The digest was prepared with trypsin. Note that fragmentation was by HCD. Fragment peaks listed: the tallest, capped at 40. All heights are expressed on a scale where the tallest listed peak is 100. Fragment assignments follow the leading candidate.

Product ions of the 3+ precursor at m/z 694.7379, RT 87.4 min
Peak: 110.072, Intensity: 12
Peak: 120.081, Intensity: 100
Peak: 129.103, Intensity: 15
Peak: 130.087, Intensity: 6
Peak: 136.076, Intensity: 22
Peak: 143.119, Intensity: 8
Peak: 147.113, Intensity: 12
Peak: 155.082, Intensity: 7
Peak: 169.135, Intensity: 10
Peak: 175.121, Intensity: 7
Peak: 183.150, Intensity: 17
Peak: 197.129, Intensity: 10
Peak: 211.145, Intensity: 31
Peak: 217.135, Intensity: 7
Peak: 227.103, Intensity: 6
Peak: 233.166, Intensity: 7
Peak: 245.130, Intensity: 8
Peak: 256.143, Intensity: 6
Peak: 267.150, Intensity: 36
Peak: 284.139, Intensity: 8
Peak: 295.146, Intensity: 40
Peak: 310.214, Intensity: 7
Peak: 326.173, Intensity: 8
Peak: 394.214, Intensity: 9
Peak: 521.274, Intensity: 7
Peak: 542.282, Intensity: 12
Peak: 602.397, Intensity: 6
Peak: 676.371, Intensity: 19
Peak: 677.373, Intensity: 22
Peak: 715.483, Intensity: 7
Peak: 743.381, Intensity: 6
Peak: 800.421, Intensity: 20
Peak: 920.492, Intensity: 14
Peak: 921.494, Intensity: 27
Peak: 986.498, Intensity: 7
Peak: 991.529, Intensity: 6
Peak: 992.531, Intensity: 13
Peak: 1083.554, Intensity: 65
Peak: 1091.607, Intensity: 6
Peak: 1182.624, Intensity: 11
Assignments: immonium F = 120.081 | y1-H2O = 129.103 | y1-NH3 = 130.087 | y1 = 147.113 | b2 = 155.082 | y6 = 602.397 | y7 = 715.483 | b8 = 743.381
Sequence: GPIADAFALNAAAALLVSGLVK, probability 60% or something unlisted, probability 40%